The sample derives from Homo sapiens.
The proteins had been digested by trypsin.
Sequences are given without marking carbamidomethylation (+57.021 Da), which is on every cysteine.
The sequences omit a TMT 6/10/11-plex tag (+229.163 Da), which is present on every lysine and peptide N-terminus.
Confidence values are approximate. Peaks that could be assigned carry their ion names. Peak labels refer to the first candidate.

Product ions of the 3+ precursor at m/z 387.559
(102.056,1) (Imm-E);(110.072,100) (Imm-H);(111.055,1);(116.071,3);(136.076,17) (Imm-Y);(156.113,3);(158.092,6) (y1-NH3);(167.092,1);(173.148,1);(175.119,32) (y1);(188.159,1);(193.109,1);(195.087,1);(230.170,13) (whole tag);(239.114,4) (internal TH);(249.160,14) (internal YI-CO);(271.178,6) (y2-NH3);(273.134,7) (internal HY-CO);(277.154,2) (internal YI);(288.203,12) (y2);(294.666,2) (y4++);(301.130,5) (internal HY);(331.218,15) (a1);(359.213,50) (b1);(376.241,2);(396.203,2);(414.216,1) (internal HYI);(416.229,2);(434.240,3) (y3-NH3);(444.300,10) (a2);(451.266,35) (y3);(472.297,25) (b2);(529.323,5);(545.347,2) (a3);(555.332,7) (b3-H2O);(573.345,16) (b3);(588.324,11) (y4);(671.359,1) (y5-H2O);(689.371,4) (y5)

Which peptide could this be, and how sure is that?
EITHYIR - 99%

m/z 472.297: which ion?
m/z 472.297 is due to b2, that is, the first 2 residues (EI), charge 1+.

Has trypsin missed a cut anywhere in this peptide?
No site was missed.